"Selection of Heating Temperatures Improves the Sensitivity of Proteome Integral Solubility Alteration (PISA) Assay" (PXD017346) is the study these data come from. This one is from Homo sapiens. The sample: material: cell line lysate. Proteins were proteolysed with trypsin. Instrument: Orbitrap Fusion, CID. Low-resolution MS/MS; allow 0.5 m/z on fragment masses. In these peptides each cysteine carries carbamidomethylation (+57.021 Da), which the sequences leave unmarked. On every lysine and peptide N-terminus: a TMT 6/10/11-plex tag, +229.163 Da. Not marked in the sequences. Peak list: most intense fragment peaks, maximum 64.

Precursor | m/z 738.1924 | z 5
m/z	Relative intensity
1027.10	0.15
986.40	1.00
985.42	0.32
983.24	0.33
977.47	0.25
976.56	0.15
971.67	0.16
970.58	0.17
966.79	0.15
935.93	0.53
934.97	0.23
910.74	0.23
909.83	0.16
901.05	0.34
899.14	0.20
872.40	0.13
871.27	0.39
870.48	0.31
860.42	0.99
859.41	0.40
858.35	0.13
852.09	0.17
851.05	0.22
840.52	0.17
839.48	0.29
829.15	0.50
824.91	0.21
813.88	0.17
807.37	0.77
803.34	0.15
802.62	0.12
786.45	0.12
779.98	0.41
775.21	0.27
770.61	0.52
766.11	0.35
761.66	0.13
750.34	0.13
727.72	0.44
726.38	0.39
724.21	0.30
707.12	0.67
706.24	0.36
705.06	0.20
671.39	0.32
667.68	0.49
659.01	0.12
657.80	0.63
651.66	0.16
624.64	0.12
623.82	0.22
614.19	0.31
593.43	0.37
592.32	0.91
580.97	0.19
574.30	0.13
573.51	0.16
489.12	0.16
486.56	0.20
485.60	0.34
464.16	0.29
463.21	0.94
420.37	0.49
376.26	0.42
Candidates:
1. LAALQLMQQNASQLETPSSLENGGPSSLESK 0.90
PTMs: only the fixed ones
Elemental formula: C151[13C]8H266N40[15N]2O55S
Calculated mass: 3685.9239 Da
Explained intensity: 25%
Cleavages seen: 9 of 30
Taxon: Homo sapiens
Measured neutral mass: 3685.926 Da
Order taken from the database: L1-Q5, Q8-E15, P17-G24, P25-L28
Fragment ions: 376.26 is y1+; 463.21 is y2+; 592.32 is y3+; 976.56 is y7+; 859.41 is y15++; 909.83 is y16++; 726.38 is b5+; 839.48 is b6+; 970.58 is b7+; 934.97 is b15++; 985.42 is b16++; 464.16 is y2+ 13C; 593.43 is y3+ 13C; 840.52 is b6+ 13C